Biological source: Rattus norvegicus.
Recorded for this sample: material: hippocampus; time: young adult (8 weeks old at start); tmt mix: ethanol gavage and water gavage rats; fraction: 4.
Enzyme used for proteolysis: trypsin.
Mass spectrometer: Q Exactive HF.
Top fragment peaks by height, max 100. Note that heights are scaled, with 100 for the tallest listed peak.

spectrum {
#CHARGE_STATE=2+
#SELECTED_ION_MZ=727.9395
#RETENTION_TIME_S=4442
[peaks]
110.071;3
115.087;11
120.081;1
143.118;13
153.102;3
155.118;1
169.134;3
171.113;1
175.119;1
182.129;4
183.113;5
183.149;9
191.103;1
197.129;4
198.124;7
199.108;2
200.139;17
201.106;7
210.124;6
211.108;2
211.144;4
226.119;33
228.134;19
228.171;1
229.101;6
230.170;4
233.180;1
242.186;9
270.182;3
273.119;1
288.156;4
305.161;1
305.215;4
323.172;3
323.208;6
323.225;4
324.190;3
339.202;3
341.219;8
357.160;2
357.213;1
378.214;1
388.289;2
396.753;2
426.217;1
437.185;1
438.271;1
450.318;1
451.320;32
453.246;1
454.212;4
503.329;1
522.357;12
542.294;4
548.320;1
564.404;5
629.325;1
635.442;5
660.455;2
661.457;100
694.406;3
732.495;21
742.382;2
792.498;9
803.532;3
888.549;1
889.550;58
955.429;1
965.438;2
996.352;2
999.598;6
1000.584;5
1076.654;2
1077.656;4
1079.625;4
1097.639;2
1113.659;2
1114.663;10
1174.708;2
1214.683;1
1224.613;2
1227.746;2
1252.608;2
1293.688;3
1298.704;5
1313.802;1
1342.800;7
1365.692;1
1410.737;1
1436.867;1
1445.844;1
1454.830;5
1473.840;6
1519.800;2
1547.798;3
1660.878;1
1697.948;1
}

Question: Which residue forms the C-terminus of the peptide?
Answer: K, lysine.

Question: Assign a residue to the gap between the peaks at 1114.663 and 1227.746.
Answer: A residue mass of 113.084, that of leucine or isoleucine (L/I), matches the observed gap of 113.083.

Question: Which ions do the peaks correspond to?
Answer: 183.149 = internal LP-CO; 198.124 = internal PQ-CO; 200.139 = a(2); 201.106 = internal PM-CO; 210.124 = b(2)-H2O; 211.108 = b(2)-NH3; 211.144 = internal LP; 226.119 = internal PQ; 228.134 = b(2); 229.101 = internal PM; 305.215 = intact tag; 323.172 = internal PQP; 323.208 = b(3)-H2O; 324.190 = b(3)-NH3; 339.202 = internal LPQ; 341.219 = b(3); 357.160 = internal QPM; 438.271 = b(4); 451.320 = y(1); 454.212 = internal PQPM; 548.320 = b(5)-H2O; 564.404 = y(2); 661.457 = y(3); 792.498 = y(4); 889.550 = y(5); 1000.584 = y(6)-NH3; 1097.639 = y(7)-NH3; 1114.663 = y(7); 1227.746 = y(8)

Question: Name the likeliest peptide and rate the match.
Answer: QVLPQPMPIK(tmtpro)
Match confidence: 0.99

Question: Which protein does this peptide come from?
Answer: Rabphilin-3A (Rph3a, P47709), residues 161 to 170.